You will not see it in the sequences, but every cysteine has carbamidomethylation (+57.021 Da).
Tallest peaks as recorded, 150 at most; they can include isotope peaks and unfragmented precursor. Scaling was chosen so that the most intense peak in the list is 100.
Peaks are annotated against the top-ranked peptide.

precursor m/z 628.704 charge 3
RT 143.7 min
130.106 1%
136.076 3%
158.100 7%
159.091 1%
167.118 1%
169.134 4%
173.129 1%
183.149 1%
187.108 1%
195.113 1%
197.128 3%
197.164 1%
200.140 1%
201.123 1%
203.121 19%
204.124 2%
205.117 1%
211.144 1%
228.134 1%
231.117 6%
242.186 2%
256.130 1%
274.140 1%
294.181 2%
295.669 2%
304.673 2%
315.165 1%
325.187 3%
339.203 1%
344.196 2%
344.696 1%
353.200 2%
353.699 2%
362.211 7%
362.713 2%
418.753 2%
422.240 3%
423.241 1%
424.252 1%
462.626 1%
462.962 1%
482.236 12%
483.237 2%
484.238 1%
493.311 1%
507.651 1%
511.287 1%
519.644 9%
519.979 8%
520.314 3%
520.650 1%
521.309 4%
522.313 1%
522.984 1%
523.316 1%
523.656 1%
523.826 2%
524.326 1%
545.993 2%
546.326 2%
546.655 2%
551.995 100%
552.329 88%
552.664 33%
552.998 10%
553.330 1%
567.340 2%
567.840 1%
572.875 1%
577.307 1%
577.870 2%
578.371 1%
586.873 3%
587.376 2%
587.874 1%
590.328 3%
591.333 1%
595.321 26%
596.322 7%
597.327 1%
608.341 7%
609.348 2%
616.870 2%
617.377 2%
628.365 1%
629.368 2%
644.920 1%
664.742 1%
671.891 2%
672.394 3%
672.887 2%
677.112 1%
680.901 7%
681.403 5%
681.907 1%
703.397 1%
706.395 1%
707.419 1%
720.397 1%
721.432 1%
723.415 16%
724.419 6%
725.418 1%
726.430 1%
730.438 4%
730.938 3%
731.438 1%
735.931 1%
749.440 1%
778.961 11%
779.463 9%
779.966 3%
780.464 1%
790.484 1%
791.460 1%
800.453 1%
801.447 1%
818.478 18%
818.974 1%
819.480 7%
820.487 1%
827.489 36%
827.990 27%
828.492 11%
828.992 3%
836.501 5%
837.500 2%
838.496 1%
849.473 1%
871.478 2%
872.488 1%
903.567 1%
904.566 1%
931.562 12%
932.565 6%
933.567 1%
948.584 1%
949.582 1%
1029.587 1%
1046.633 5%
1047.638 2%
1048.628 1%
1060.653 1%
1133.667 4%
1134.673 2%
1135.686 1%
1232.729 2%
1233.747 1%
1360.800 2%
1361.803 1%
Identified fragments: 552.00 is y15+++, 552.33 is y15+++ iso1, 827.49 is y15++, 552.66 is y15+++ iso2, 827.99 is y15++ iso1, 595.32 is y5+, 203.12 is a2+, 723.42 is y6+, 482.24 is y4+, 778.96 is y14++, 828.49 is y15++ iso2, 553.00 is y15+++ iso3, 779.46 is y14++ iso1, 519.64 is y14+++, 519.98 is y14+++ iso1, 680.90 is y12++, 362.21 is y6++, 608.34 is internal PPVQVS, 596.32 is y5+ iso1, 231.12 is b2+, 724.42 is y6+ iso1, 681.40 is y12++ iso1, 836.50 is y7+, 1046.63 is y9+, 521.31 is internal PPVQV, 730.44 is b14++, 1133.67 is y10+, 169.13 is internal VP-CO, 730.94 is b14++ iso1, 779.97 is y14++ iso2, 672.39 is y12-NH3++, 325.19 is internal PVQ, 422.24 is internal PPVQ, 828.99 is y15++ iso3, 197.13 is internal VP, 520.31 is y14+++ iso2, 136.08 is imm. Y, 567.34 is y10++, 483.24 is y4+ iso1, 523.83 is y9++, 418.75 is y7++, 362.71 is y6++ iso1, 294.18 is internal VPP, 616.87 is y11++, 1047.64 is y9+ iso1, 1134.67 is y10+ iso1, 671.89 is y12-H2O++, 609.35 is internal PPVQVS iso1, 837.50 is y7+ iso1, 204.12 is a2+ iso1, 1360.80 is y12+, 1232.73 is y11+, 242.19 is internal IK, 597.33 is y5+ iso2, 725.42 is y6+ iso2, 195.11 is internal PP, 228.13 is internal VQ, 524.33 is y9++ iso1, 511.29 is internal PVQVS, 424.25 is internal PVQV, 681.91 is y12++ iso2, 522.31 is internal PPVQV iso1, 731.44 is b14++ iso2, 780.46 is y14++ iso3, 1361.80 is y12+ iso1, 721.43 is b14-H2O++, 567.84 is y10++ iso1, 949.58 is y8+, 200.14 is internal VQ-CO, 183.15 is internal PL-CO, 484.24 is y4+ iso2, 423.24 is internal PPVQ iso1, 187.11 is internal VS, 167.12 is internal PP-CO, 577.31 is y5-H2O+, 706.40 is y6-NH3+, 211.14 is internal PL, 315.17 is internal QVS, 520.65 is y14+++ iso3
Putative peptide: MVPPVQVSPLIKLGRYS
Est. probability: 90%
PTMs: none
Monoisotopic mass: 1883.0703 Da
Share of listed intensity explained: 82%
Backbone bonds with an ion: 12 of 16
Observed mass: 1883.090 Da

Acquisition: The biological material was derived from Homo sapiens. Recorded for this sample: material: glioblastoma cell line cells. Fragmentation method: HCD.